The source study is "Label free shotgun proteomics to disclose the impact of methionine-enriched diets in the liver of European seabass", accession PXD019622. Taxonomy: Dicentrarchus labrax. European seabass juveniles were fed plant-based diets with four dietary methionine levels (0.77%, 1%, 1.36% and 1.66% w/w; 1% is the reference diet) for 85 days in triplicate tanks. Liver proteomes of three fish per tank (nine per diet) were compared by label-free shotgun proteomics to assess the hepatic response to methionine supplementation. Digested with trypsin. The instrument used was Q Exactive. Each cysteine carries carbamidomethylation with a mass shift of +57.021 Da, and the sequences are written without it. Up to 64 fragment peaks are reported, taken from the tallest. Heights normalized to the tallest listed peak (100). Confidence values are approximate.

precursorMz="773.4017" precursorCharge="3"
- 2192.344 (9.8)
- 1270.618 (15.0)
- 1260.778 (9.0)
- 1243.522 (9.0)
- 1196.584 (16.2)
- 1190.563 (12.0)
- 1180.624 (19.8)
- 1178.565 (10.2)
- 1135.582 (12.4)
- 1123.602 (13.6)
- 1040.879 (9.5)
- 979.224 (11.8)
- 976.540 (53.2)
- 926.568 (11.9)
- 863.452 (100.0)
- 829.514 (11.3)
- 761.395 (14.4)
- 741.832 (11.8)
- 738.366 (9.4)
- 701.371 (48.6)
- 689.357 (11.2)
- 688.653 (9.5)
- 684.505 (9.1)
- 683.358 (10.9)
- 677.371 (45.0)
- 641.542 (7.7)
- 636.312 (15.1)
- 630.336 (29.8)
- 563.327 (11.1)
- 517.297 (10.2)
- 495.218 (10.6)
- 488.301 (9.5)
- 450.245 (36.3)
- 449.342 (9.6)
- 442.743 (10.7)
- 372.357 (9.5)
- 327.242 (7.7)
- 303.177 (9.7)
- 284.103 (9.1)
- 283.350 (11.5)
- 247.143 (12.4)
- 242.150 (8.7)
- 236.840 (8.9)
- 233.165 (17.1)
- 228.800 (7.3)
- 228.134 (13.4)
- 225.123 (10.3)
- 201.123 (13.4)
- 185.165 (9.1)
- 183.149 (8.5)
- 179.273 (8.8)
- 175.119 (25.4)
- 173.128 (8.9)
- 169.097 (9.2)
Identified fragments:
  175.12 y1+
  303.18 y2+
  450.25 y3+
  563.33 y4+
  677.37 y5+
  863.45 y6+
  976.54 y7+
  1123.60 y8+
  1180.62 y9+
  169.10 b2+
  630.34 b6+
  701.37 b7+
  683.36 b7-H2O+
  1178.57 b12-NH3+
  228.13 internal IN
  495.22 internal PPDQG
Proposed peptides:
* APPHINAPPDQGFLWNIFQR	0.99
Monoisotopic mass: 2317.1756 Da
Error: +3.3 ppm
Explained intensity: 52%
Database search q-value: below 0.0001
Measured neutral mass: 2317.183 Da
Residues the ladder does not order: A1-P2, P3-N6, P8-Q11